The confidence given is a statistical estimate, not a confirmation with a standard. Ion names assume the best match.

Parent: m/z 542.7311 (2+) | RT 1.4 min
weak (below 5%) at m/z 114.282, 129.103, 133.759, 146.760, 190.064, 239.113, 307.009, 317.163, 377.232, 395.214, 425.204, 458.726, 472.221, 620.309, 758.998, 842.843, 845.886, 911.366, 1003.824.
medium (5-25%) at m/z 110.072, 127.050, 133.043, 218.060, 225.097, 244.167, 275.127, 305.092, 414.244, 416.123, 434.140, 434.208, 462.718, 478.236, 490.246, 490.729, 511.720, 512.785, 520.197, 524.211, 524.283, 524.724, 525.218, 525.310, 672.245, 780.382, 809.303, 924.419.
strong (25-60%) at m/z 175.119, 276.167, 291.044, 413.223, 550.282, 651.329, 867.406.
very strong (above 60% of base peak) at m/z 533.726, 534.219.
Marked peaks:
m/z 534.219: prec-NH3++
m/z 533.726: prec-H2O++
m/z 413.223: y3
m/z 550.282: y4
m/z 651.329: y5
m/z 175.119: y1
m/z 276.167: y2
m/z 867.406: y7
m/z 305.092: b3
m/z 218.060: b2
m/z 110.072: imm. H
m/z 462.718: y8++
m/z 275.127: int. HH
m/z 780.382: y6
m/z 133.043: a1
m/z 434.208: y7++
m/z 924.419: y8
m/z 672.245: b6
m/z 434.140: b4
m/z 809.303: b7
m/z 416.123: b4-H2O
m/z 425.204: y7-H2O++
m/z 239.113: int. TH
m/z 190.064: a2
m/z 395.214: y3-H2O
m/z 317.163: y5-H2O++
Shortlist: {"C(+57.02)GSETHHTR": 0.99}
Mods: carbamidomethylation on C1
Elemental formula: C41H65N17O16S
Calculated monoisotopic mass: 1083.4516 Da
Cleavages seen: 8 of 8
Protein match: Probable helicase senataxin (SETX, Q7Z333)
Residues: 2646-2654
Taxon: Homo sapiens
Order not fixed by the main ion series: none

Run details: The sample derives from Homo sapiens. The protein sample was treated with trypsin for digestion. Fragmentation: HCD.